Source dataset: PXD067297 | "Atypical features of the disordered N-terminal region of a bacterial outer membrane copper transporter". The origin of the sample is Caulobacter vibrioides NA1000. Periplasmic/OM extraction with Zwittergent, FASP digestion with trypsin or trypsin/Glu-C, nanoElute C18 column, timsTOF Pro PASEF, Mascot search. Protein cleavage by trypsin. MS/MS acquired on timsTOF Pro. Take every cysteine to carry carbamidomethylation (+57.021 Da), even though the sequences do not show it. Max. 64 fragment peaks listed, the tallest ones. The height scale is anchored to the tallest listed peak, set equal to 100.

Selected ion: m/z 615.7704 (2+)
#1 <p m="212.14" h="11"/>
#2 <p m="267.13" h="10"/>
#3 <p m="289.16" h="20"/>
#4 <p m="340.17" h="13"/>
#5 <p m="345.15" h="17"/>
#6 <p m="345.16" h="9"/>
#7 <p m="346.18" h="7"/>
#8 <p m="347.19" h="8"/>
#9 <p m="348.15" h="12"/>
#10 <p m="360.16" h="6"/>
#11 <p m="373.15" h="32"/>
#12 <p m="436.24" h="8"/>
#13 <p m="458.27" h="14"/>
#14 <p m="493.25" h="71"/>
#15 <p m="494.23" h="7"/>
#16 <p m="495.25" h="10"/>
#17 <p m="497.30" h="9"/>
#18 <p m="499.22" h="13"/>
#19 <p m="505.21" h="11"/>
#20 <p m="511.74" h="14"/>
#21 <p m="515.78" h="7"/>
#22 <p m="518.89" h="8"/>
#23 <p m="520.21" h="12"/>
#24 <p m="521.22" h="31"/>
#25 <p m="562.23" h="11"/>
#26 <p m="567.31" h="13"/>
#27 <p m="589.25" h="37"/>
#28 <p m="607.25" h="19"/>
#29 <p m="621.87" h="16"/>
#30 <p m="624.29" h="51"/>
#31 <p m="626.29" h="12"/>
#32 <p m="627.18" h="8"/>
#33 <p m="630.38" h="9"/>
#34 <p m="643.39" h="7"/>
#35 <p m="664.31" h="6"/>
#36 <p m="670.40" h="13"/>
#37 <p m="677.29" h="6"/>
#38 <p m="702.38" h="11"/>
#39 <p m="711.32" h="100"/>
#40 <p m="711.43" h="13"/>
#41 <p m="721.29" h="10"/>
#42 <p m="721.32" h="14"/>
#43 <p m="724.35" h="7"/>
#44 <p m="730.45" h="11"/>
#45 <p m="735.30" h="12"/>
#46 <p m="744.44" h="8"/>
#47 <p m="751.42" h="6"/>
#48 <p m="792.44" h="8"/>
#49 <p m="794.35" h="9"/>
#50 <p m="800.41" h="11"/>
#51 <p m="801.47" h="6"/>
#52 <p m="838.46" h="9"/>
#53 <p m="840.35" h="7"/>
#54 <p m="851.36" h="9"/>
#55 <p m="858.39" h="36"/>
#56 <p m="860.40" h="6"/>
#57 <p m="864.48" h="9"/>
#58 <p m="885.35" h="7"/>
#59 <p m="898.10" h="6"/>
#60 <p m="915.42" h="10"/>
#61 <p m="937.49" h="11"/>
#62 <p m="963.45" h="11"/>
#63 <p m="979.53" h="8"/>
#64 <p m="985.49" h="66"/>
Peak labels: 346.18 y4, 493.25 y5 +F, 624.29 y6 +M, 711.32 y7 +S, 858.39 y8 +F, 373.15 b4, 520.21 b5 +F, 607.25 b6 +S, 885.35 b8 +MF, 494.23 y9-H2O²⁺, 589.25 b6-H2O, 345.16 a4
Ranked matches: {"[-17.0265]-QGGFFSMFGGGR": "90%"}
Modified residues: cyclisation to pyroglutamate on the N-terminus; Formula: C56H75N15O15S; Monoisotopic mass: 1229.5288 Da; Explained intensity: 39%; Cleavages seen: 5 of 11; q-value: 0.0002; Source protein: Cell division protein FtsZ (ftsZ, B8H080); Protein positions: 448-459; Species: Caulobacter vibrioides; Neutral mass: 1229.526 Da; Residues the ladder does not order: Q1-F4, G9-R12